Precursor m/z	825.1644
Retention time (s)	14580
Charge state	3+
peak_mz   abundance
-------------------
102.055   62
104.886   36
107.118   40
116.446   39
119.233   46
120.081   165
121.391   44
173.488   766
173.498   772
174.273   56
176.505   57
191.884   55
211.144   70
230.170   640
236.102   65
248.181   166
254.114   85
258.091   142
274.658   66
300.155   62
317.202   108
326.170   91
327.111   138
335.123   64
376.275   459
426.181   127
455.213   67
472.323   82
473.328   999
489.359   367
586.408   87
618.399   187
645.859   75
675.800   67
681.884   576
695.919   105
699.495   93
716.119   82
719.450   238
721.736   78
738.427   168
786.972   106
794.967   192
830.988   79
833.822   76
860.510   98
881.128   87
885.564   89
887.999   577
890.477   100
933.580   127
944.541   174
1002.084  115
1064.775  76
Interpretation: (tmt)-SASSTNLK(tmt)DILADLIPK(tmt) (confidence 99%)
PTMs: a TMT 6/10/11-plex tag on the N-terminus, a TMT 6/10/11-plex tag on K8 and a TMT 6/10/11-plex tag on K17 | Molecular formula: C102[13C]12H196N23[15N]3O33 | Intensity explained: 45% | Precursor neutral mass: 2472.471 Da | Termini: one end was not made by the enzyme
Fragment matches:
376.28	y1
473.33	y2
586.41	y3
699.50	y4
885.56	y6
317.20	b1
890.48	b7
681.88	b9++
738.43	b10++
794.97	b11++
888.00	b13++
944.54	b14++
300.16	internal LAD
230.17	whole tag

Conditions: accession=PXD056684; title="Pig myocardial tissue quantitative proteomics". The analysed material came from Sus scrofa domesticus. Conditions of this sample: strain: Large White; material: myocardial tissue. Digestion of the proteins employed trypsin. Mass spectrometer: Orbitrap Fusion. Fragmentation method: HCD.